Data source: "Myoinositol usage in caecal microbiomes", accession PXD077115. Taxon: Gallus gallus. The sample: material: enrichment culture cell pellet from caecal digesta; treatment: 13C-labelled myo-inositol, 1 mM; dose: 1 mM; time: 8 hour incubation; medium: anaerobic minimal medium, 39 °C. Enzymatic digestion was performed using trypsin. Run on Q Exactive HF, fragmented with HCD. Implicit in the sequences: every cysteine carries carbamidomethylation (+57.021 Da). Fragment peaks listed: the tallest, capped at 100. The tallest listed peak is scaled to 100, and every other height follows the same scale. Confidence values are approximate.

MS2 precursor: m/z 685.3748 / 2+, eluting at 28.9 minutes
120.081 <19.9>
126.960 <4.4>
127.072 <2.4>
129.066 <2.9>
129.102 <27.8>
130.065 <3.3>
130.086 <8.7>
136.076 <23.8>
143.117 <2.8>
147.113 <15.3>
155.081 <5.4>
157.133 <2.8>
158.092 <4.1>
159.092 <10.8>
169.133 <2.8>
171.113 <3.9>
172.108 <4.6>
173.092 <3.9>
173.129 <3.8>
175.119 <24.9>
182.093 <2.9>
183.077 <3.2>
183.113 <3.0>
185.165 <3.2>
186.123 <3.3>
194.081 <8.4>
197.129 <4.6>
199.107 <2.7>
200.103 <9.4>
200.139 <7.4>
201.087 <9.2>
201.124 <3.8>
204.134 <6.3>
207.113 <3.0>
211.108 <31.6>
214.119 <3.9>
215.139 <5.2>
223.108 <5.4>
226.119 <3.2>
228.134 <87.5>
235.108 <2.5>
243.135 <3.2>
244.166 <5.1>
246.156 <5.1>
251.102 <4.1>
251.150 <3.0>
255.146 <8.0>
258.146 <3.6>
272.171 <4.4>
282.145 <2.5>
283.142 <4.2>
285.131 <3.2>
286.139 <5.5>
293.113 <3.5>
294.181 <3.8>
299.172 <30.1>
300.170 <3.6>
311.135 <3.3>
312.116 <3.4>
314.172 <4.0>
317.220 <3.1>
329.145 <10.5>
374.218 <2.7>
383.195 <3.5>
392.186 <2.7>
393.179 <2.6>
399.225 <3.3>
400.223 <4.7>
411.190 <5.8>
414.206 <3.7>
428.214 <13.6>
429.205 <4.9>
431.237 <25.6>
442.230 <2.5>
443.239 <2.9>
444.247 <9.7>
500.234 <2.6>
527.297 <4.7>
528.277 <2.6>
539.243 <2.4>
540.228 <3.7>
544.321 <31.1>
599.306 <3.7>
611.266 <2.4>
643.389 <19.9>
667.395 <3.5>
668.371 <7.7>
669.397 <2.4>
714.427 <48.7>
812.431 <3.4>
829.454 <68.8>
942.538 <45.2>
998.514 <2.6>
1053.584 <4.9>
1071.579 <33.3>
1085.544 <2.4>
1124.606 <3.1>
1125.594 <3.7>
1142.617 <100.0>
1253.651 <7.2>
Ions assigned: 175.12 (y1) | 246.16 (y2) | 374.22 (y3) | 431.24 (y4) | 544.32 (y5) | 643.39 (y6) | 714.43 (y7) | 829.45 (y8) | 942.54 (y9) | 1071.58 (y10) | 1142.62 (y11) | 228.13 (b2) | 299.17 (b3) | 428.21 (b4) | 1124.61 (b11) | 158.09 (y1-NH3) | 414.21 (y4-NH3) | 527.30 (y5-NH3) | 812.43 (y8-NH3) | 1125.59 (y11-NH3) | 1253.65 (y12-NH3) | 211.11 (b2-NH3) | 282.15 (b3-NH3) | 411.19 (b4-NH3) | 200.14 (a2) | 143.12 (internal AV-CO) | 171.11 (internal AV) | 172.11 (internal QA-CO) | 173.09 (internal AE-CO) | 183.08 (internal AE-H2O) | 200.10 (internal QA) | 201.09 (internal AE) | 215.14 (internal EI-CO) | 243.14 (internal EI) | 286.14 (internal DAV) | 311.14 (internal QAE-H2O) | 314.17 (internal AEI) | 329.15 (internal QAE) | 399.23 (internal IDAV) | 442.23 (internal QAEI)
Shortlist:
  VQAEIDAVIGQAR (confident, 99%)
Chemical formula: C58H100N18O20; Monoisotopic mass: 1368.7361 Da; Precursor error: -0.8 ppm; Share of listed intensity explained: 69%; Bonds covered: 11 of 12; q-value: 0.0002; Precursor neutral mass: 1368.735 Da